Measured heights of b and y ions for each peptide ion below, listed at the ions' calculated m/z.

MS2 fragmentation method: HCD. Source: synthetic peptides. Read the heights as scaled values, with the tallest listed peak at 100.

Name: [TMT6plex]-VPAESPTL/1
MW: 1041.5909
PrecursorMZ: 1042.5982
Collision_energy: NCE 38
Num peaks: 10
233.150 10 y2
329.239 100 b1
330.202 32 y3
417.234 9 y4
426.291 7 b2
497.328 12 b3
626.371 25 b4
713.403 9 b5
714.367 8 y7
911.504 2 b7

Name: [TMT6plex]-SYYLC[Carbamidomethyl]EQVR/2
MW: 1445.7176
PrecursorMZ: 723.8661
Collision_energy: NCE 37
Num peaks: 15
175.119 95 y1
274.187 14 y2
317.202 53 b1
402.246 41 y3
480.266 51 b2
531.289 11 y4
643.329 100 b3
691.319 21 y5
756.413 92 b4
804.403 28 y6
916.444 42 b5
967.467 34 y7
1045.486 46 b6
1130.530 39 y8
1173.545 30 b7

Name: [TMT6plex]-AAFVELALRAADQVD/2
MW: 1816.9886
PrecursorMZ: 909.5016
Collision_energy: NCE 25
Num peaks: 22
301.207 10 b1
361.172 3 y3
372.244 8 b2
519.313 7 b3
600.869 3 b9(2+)
618.381 7 b4
671.906 8 b11(2+)
729.419 100 b12(2+)
747.424 8 b5
774.374 4 y7
793.449 21 b13(2+)
842.983 64 b14(2+)
860.508 5 b6
887.458 6 y8
931.545 5 b7
958.495 3 y9
1044.629 4 b8
1071.579 4 y10
1200.622 3 y11
1299.690 3 y12
1446.759 4 y13
1517.796 3 y14

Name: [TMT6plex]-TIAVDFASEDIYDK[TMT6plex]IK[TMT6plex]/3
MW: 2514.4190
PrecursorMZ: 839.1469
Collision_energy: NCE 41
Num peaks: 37
331.218 62 b1
376.276 53 y1
423.812 62 y3(2+)
444.302 51 b2
481.326 6 y4(2+)
489.360 24 y2
515.339 73 b3
562.858 11 y5(2+)
614.407 29 b4
619.400 27 y6(2+)
676.913 5 y7(2+)
729.434 100 b5
741.434 2 y8(2+)
784.950 4 y9(2+)
820.469 4 y10(2+)
846.618 23 y3
876.503 24 b6
894.003 7 y11(2+)
947.540 16 b7
951.517 5 y12(2+)
961.645 13 y4
1001.051 2 y13(2+)
1014.041 2 b14(2+)
1034.572 5 b8
1036.569 3 y14(2+)
1070.583 1 b15(2+)
1124.708 14 y5
1163.615 4 b9
1237.792 4 y6
1278.641 18 b10
1352.819 3 y7
1391.726 2 b11
1481.862 2 y8
1554.789 1 b12
1568.894 4 y9
1639.931 2 y10
1669.816 4 b13

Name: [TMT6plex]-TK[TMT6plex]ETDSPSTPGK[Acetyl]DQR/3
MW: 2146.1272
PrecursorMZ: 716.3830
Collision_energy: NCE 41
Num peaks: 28
175.119 15 y1
303.178 100 y2
331.218 5 b1
344.742 3 b2(2+)
371.696 6 y6(2+)
409.263 11 b3(2+)
418.204 3 y3
459.787 5 b4(2+)
517.300 77 b5(2+)
560.816 15 b6(2+)
588.310 1 y4
609.343 4 b7(2+)
645.331 5 y5
652.859 10 b8(2+)
688.476 1 b2
703.382 6 b9(2+)
742.384 21 y6
817.518 2 b3
843.432 3 y7
922.986 2 b13(2+)
930.464 5 y8
987.015 2 b14(2+)
1027.517 8 y9
1033.593 7 b5
1114.549 13 y10
1120.625 3 b6
1229.576 1 y11
1330.623 1 y12

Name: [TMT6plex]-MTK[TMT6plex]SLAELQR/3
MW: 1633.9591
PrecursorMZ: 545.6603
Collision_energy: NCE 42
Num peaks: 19
175.119 100 y1
303.178 8 y2
361.211 21 b1
410.262 10 b3(2+)
416.262 37 y3
453.778 30 b4(2+)
462.258 7 b2
510.320 46 b5(2+)
545.304 48 y4
545.838 59 b6(2+)
587.361 5 y8(2+)
610.360 83 b7(2+)
616.341 13 y5
637.885 15 y9(2+)
666.902 10 b8(2+)
730.931 9 b9(2+)
816.457 13 y7
906.548 2 b4
1219.712 2 b7

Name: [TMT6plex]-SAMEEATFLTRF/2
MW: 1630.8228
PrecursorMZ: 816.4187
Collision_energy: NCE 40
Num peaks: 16
317.202 66 b1
322.187 19 y2
388.239 51 b2
519.280 60 b3
536.319 12 y4
648.322 70 b4
733.879 14 b11(2+)
777.365 100 b5
784.435 13 y6
848.402 62 b6
855.472 30 y7
949.450 67 b7
984.515 26 y8
1096.518 22 b8
1244.598 11 y10
1315.635 13 y11

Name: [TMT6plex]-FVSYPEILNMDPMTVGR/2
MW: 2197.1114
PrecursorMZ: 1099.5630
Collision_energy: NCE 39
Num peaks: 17
175.119 6 y1
232.140 2 y2
331.209 2 y3
377.239 25 b1
432.257 1 y4
476.307 18 b2
563.339 25 b3
660.350 100 y6
726.402 12 b4
952.498 9 b6
1020.460 2 y9
1065.582 3 b7
1133.544 1 y10
1178.666 1 b8
1246.628 2 y11
1472.724 7 y13
1538.776 3 b11

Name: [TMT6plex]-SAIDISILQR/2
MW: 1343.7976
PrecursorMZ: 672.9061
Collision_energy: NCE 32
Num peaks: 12
175.119 44 y1
317.202 22 b1
388.239 22 b2
501.323 11 b3
616.350 100 b4
729.462 89 y6
816.466 33 b6
844.489 22 y7
929.551 22 b7
1028.610 22 y9
1042.635 22 b8
1170.693 11 b9